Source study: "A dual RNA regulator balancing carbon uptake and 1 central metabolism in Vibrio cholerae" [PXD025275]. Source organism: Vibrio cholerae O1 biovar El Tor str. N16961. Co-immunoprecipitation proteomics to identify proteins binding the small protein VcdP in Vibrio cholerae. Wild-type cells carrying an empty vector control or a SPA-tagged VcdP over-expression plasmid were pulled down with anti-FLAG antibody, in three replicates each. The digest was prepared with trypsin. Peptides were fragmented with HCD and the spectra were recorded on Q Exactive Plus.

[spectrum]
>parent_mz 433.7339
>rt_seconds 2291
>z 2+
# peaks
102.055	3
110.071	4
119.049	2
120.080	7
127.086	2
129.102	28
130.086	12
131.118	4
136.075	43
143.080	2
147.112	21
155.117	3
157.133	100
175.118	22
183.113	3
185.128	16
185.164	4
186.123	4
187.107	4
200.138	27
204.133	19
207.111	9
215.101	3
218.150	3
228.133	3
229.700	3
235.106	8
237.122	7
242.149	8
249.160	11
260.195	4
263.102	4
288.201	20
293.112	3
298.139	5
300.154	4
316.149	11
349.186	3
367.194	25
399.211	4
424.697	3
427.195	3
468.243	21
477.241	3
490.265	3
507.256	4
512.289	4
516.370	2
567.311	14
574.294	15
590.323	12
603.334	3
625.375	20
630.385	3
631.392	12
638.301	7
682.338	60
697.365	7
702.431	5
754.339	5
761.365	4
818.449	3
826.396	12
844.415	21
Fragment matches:
  129.102 y1-H2O
  130.086 y1-NH3
  136.075 Y immonium
  147.112 y1
  157.133 a2
  185.128 b2
  186.123 y2-H2O
  187.107 y2-NH3
  204.133 y2
  215.101 internal-DV
  298.139 internal-DVT-H2O
  300.154 b3
  316.149 internal-DVT
  349.186 y3-H2O
  367.194 y3
  468.243 y4
  567.311 y5
  682.338 y6
Top hit: AIDVTYGK, near certain, 99%
Modified residues: none
Mass error: -1.5 ppm
Share of listed intensity explained: 55%
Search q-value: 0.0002
Protein: Hemolysin-related protein (VC_1888, Q9KQW0)
Organism: Vibrio cholerae
Precursor neutral mass: 865.453 Da
Residues whose order the peaks leave open: A1-I2